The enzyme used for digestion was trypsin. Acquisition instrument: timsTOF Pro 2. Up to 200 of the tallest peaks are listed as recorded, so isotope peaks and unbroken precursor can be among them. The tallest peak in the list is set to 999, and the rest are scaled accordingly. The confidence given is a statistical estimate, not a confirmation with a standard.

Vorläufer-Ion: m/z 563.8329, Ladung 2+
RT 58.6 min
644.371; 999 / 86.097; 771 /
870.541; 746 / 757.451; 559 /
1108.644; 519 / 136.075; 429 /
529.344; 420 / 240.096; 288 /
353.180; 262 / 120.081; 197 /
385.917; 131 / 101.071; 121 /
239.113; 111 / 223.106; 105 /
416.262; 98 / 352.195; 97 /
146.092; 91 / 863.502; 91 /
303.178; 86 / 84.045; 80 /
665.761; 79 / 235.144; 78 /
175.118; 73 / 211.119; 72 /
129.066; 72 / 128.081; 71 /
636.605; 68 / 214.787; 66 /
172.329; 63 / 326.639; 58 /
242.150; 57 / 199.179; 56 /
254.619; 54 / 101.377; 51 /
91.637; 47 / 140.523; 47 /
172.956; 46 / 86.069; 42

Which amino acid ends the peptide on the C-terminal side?
R (arginine).

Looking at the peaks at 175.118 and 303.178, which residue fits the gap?
Gap of 128.060 observed, consistent with residue mass 128.059 for glutamine (Q).

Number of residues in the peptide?
9 residues in total.

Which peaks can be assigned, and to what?
175.118 -> y_1 +R, 303.178 -> y_2 +Q, 416.262 -> y_3 +I, 529.344 -> y_4 +L, 644.371 -> y_5 +D, 757.451 -> y_6 +I, 870.541 -> y_7 +L, 239.113 -> b_2-18, 240.096 -> b_2-17, 352.195 -> b_3-18, 353.180 -> b_3-17, 101.071 -> a_1, 242.150 -> internal-QL, 84.045 -> imm Q-17, 86.097 -> imm L/I

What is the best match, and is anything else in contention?
QQLIDLIQR (almost certain)

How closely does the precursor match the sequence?
Since the calculated m/z is 563.8326, the error works out to +0.6 ppm.